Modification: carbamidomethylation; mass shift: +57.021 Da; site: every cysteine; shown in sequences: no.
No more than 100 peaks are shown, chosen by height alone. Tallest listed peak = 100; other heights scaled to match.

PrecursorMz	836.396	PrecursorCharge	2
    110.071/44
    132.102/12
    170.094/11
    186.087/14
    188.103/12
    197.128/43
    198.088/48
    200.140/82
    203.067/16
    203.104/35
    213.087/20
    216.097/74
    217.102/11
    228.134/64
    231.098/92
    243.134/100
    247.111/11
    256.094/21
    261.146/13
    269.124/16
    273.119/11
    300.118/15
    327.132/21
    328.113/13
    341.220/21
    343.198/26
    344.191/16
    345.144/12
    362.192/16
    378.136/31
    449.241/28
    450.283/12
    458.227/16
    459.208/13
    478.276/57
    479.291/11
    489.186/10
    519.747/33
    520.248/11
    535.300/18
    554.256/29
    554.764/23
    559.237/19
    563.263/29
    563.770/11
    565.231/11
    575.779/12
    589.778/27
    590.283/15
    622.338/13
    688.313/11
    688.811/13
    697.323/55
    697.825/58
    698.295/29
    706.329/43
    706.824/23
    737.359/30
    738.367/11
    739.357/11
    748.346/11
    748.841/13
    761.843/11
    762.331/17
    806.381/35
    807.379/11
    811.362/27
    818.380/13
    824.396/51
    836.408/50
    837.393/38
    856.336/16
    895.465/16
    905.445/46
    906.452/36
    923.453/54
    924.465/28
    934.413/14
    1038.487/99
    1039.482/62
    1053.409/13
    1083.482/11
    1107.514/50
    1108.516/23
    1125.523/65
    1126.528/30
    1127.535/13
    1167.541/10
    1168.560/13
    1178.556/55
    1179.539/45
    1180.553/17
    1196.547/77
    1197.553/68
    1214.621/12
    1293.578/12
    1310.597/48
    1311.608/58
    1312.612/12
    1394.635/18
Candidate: NIIHGSDSVDSANTEI (confident, 99%)
Mods: none; Theoretical neutral mass: 1670.7748 Da; Bonds covered: 14 of 15; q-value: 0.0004; Species: Danio rerio; Neutral mass: 1670.777 Da; Peptide ends: one end was not made by the enzyme; Stretches of unproven order: N1-I2
Assigned peaks:
mz,ion
132.102,y1
261.146,y2
362.192,y3
228.134,b2
341.220,b3
478.276,b4
535.300,b5
622.338,b6
737.359,b7
824.396,b8
923.453,b9
1038.487,b10
519.747,b10²⁺
1125.523,b11
563.263,b11²⁺
1196.547,b12
1310.597,b13
706.329,b14²⁺
243.134,y2-H2O
458.227,y4-H2O
459.208,y4-NH3
806.381,b8-H2O
905.445,b9-H2O
1107.514,b11-H2O
554.256,b11-H2O²⁺
1178.556,b12-H2O
1179.539,b12-NH3
589.778,b12-H2O²⁺
1293.578,b13-NH3
1394.635,b14-NH3
697.323,b14-H2O²⁺
697.825,b14-NH3²⁺
761.843,b15-H2O²⁺
762.331,b15-NH3²⁺
200.140,a2
450.283,a4
895.465,a9
1168.560,a12
186.087,int AN
188.103,int NT-CO
198.088,int NT-H2O
203.067,int SD
203.104,int TE-CO
213.087,int TE-H2O
216.097,int NT
231.098,int TE
273.119,int SAN
327.132,int NTE-H2O
345.144,int NTE
110.071,immonium H
217.102,int NT M+1
520.248,b10²⁺ M+1
563.770,b11²⁺ M+1
590.283,b12-H2O²⁺ M+1
706.824,b14²⁺ M+1
738.367,b7 M+1
807.379,b8-H2O M+1
906.452,b9-H2O M+1
1039.482,b10 M+1
1108.516,b11-H2O M+1
1126.528,b11 M+1
1127.535,b11 M+2
1197.553,b12 M+1
1311.608,b13 M+1
1312.612,b13 M+2

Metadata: The sample is from Danio rerio. Sample details: material: gut; genotype: wild type. Proteins were proteolysed with trypsin. Acquisition: HCD on Orbitrap Exploris 480.